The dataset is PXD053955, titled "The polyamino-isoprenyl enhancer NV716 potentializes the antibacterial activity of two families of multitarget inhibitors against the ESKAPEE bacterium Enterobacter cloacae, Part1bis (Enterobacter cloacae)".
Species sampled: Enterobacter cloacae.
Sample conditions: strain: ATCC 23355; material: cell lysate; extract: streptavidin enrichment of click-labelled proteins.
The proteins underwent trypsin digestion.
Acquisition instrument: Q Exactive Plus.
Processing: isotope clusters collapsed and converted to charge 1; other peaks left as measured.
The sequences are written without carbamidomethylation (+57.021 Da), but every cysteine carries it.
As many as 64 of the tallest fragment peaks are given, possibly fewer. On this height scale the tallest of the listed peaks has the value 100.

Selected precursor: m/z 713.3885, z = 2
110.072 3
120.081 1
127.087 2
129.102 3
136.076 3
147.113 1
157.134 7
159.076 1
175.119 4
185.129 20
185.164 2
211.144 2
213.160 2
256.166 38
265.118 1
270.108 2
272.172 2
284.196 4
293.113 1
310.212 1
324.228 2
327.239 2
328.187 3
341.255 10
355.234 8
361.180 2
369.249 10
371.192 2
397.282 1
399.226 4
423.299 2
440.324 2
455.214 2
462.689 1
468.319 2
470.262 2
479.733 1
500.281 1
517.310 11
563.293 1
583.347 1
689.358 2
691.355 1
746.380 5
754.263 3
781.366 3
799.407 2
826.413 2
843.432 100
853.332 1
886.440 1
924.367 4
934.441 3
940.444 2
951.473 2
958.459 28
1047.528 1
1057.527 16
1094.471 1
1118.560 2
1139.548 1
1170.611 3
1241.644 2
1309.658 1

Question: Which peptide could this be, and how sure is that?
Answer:
#1 LAALVDPGGDAGTIR | secure

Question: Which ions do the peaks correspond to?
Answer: 175.119 y1 +R; 517.310 y5; 689.358 y7 +GD; 746.380 y8 +G; 843.432 y9 +P; 958.459 y10 +D; 479.733 y10(2+); 1057.527 y11 +V; 1170.611 y12 +L; 1241.644 y13 +A; 185.129 b2 +LA; 256.166 b3 +A; 369.249 b4 +L; 468.319 b5 +V; 583.347 b6 +D; 500.281 y5-NH3; 826.413 y9-NH3; 940.444 y10-H2O; 157.134 a2; 341.255 a4; 440.324 a5; 159.076 int(GT); 185.164 int(LV-CO); 213.160 int(LV); 270.108 int(DPG); 284.196 int(ALV); 328.187 int(LVD); 355.234 int(AALV); 399.226 int(ALVD)

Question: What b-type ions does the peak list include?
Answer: b2, b3, b4, b5 and b6.